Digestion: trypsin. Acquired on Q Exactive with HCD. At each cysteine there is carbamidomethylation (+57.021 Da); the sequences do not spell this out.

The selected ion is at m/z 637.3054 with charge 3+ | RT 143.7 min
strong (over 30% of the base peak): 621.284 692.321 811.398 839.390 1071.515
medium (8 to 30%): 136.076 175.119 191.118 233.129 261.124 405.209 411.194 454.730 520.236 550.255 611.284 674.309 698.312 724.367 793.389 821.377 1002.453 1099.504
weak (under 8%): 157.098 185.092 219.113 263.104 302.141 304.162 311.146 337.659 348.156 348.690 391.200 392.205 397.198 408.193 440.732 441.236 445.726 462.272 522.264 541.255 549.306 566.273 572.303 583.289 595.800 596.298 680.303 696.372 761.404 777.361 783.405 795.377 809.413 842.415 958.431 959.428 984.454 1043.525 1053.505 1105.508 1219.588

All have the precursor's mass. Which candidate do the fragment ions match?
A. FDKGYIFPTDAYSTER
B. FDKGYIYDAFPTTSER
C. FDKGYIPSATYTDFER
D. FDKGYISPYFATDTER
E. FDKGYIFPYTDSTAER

Final answer: D, FDKGYISPYFATDTER. Compare the matched b and y ions: 8 for A, 8 for B, 8 for C, 18 for D and 9 for E.

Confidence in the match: near certain
Peak annotations:
y6: 692.321
y7: 839.390
y5: 621.284
b7: 811.398
b9: 1071.515
internal-PY-CO: 233.129
y3: 405.209
y4: 520.236
b8 2+: 454.730
b7-H2O: 793.389
y8: 1002.453
internal-PY: 261.124
y9 2+: 550.255
b6: 724.367
Imm-Y: 136.076
y9: 1099.504
y6-H2O: 674.309
y7-H2O: 821.377
y1: 175.119
b5: 611.284
internal-FA-CO: 191.118
y7-H2O 2+: 411.194
internal-FA: 219.113
a6: 696.372
internal-PYF: 408.193
b7-H2O 2+: 397.198
b9-H2O: 1053.505
b8-H2O 2+: 445.726
a5: 583.289
y5 2+: 311.146
a7: 783.405
y5-H2O 2+: 302.141
b3: 391.200
internal-KGYI: 462.272
internal-SPY: 348.156
internal-SP: 185.092
b2: 263.104
y6-H2O 2+: 337.659
a9: 1043.525
y9-H2O 2+: 541.255
y2: 304.162
internal-SP-CO: 157.098